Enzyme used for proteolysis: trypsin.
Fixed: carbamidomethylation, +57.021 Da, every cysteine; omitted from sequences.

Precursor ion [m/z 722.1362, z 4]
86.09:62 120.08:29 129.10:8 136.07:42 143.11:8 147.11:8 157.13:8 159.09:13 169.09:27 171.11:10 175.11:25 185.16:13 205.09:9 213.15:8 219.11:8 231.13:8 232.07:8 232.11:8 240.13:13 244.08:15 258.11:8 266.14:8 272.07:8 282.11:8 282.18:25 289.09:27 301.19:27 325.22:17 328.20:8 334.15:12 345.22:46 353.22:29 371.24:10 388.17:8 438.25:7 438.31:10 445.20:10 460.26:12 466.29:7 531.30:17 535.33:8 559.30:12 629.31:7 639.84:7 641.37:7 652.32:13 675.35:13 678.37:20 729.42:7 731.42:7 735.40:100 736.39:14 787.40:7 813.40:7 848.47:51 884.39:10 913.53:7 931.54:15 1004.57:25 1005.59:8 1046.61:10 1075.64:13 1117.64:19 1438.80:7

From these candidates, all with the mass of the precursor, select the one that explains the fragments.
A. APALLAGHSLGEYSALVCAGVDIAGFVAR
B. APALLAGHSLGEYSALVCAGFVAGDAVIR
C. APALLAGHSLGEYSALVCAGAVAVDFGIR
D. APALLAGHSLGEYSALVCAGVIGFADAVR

Answer: D

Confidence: 0.99
Assignments: [(169.09, "b2"), (240.13, "b3"), (258.11, "ADA internal"), (266.14, "y5^2"), (282.18, "PAL internal"), (289.09, "CAG internal"), (328.20, "y3-17"), (334.15, "FAD internal"), (345.22, "y3"), (353.22, "b4"), (388.17, "VCAG internal"), (438.31, "a5"), (460.26, "y4"), (466.29, "b5"), (531.30, "y5"), (559.30, "b12^2"), (675.35, "b14-18^2"), (678.37, "y6"), (731.42, "b8"), (735.40, "y7"), (848.47, "y8"), (913.53, "b10-18"), (931.54, "b10"), (1004.57, "y10"), (1075.64, "y11"), (1117.64, "b12")]